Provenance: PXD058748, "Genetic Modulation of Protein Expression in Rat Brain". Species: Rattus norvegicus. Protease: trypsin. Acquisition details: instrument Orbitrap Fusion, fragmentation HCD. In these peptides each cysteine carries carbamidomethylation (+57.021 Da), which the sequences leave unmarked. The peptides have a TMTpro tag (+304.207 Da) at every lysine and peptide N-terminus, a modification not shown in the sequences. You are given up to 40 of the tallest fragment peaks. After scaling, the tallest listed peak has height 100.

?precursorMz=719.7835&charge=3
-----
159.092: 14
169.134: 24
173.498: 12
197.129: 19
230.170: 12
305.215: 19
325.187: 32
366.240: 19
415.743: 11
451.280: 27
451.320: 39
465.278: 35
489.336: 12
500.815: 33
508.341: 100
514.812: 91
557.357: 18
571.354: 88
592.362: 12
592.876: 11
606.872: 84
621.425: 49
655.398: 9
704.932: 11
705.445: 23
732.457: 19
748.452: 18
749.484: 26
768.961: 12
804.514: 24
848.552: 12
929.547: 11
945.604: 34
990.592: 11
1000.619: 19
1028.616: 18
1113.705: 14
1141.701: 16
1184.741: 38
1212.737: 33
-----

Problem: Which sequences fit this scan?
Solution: RTPNGVVLAPVQLGK (confidence 0.99)

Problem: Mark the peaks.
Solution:
| m/z | ion |
|---|---|
| 451.320 | y(1)+ |
| 508.341 | y(2)+ |
| 621.425 | y(3)+ |
| 749.484 | y(4)+ |
| 848.552 | y(5)+ |
| 945.604 | y(6)+ |
| 415.743 | b(5)++ |
| 929.547 | b(6)+ |
| 465.278 | b(6)++ |
| 1028.616 | b(7)+ |
| 514.812 | b(7)++ |
| 1141.701 | b(8)+ |
| 571.354 | b(8)++ |
| 1212.737 | b(9)+ |
| 606.872 | b(9)++ |
| 655.398 | b(10)++ |
| 704.932 | b(11)++ |
| 768.961 | b(12)++ |
| 732.457 | y(4)-NH3+ |
| 1000.619 | a(7)+ |
| 1113.705 | a(8)+ |
| 1184.741 | a(9)+ |
| 169.134 | PV-CO internal |
| 197.129 | PV internal |
| 325.187 | PVQ internal |
| 305.215 | intact tag |

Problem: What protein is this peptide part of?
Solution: Cytoplasmic dynein 1 heavy chain 1 (Dync1h1, P38650), residues 2641 to 2655 (shared; other genes: 1).

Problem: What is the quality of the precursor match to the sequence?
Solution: theoretical_mz=719.7836; error=-0.2 ppm.

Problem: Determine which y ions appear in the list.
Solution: y1, y2, y3, y4, y5 and y6.

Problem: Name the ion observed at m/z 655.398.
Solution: At m/z 655.398: b(10)++, corresponding to the first 10 residues (RTPNGVVLAP), charge 2+.